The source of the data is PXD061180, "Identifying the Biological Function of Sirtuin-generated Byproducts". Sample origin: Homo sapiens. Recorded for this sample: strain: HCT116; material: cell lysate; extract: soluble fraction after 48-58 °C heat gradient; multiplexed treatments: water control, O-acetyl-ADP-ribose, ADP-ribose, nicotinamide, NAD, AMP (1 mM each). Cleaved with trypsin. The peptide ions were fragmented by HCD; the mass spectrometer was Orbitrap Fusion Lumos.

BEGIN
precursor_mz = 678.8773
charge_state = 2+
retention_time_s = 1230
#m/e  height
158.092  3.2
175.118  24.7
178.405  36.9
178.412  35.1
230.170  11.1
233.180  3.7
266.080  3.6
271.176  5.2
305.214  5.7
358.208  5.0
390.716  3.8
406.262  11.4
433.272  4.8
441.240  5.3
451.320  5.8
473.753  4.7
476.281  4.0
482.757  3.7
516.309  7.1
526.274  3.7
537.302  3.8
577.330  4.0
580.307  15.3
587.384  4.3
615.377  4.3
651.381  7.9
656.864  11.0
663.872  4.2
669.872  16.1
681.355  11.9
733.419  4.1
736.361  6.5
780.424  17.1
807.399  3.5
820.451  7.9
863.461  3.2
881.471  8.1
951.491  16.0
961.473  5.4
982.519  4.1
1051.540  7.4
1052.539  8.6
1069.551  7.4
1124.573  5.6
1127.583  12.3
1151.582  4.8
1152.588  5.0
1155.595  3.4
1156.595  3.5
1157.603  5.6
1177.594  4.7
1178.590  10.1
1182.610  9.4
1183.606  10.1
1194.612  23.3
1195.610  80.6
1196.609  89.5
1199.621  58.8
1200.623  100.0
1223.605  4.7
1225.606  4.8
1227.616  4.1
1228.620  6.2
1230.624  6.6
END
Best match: [+304.2071]-TMSGVTTSLR (0.99)
Monoisotopic mass: 1355.7403 Da
Precursor error: -0.2 ppm
Bond coverage: 9 of 9
Observed mass: 1355.740 Da
Stretches of unproven order: none
Labelled peaks: 158.09 is y1-NH3 | 175.12 is y1 | 271.18 is y2-NH3 | 305.21 is cleaved tag | 358.21 is y3-NH3 | 406.26 is b1 | 476.28 is y4 | 537.30 is b2 | 577.33 is y5 | 669.87 is precursor-H2O^2 | 681.36 is b4 | 733.42 is y7 | 780.42 is b5 | 820.45 is y8 | 863.46 is b6-H2O | 881.47 is b6 | 951.49 is y9 | 982.52 is b7 | 1051.54 is b8-H2O | 1052.54 is b8-H2O iso1 | 1069.55 is b8